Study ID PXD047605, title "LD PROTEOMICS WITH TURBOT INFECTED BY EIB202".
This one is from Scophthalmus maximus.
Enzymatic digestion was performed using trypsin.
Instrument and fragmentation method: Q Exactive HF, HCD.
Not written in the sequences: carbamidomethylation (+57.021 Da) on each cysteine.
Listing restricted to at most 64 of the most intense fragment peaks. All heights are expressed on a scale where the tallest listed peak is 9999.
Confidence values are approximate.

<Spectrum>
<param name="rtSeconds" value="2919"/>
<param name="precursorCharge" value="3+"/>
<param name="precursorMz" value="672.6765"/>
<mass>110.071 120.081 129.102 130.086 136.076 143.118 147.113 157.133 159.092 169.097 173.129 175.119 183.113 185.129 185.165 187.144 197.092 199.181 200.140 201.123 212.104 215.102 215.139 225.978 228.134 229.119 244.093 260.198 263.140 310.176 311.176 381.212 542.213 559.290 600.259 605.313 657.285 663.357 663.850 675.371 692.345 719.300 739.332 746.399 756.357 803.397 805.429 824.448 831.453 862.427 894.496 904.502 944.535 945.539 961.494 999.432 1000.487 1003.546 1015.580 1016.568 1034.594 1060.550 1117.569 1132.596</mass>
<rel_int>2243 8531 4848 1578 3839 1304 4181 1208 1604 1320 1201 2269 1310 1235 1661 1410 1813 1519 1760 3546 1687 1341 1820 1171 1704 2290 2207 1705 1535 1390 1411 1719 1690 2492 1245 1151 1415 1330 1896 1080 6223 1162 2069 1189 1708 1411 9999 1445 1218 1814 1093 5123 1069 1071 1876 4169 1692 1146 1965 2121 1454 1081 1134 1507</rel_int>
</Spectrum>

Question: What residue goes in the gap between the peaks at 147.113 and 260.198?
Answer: Gap: 113.085 | Match: leucine or isoleucine (L/I) | Residue mass: 113.084

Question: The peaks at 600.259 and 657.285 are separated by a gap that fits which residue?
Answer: A gap of 57.026 fits glycine (G), residue mass 57.021.

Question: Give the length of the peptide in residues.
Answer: It has 18 residues.

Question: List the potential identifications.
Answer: {"VENQEGVQDLVISDTELK": "high"}

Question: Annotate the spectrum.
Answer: y1-H2O+ = 129.102; y1-NH3+ = 130.086; y1+ = 147.113; a2+ = 201.123; b2+ = 229.119; y2+ = 260.198; b5+ = 600.259; y5+ = 605.313; b6+ = 657.285; y6+ = 692.345; b7-NH3+ = 739.332; b7+ = 756.357; y7+ = 805.429; y8+ = 904.502; b9+ = 999.432; y10+ = 1132.596

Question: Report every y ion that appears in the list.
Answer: y1, y2, y5, y6, y7, y8 and y10.

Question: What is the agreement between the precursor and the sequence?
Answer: The calculated m/z comes out at 672.6759, for an error of +0.9 ppm.

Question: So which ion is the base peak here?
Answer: m/z 805.429 is labelled y7+, which refers to the last 7 residues (ISDTELK), charge 1+.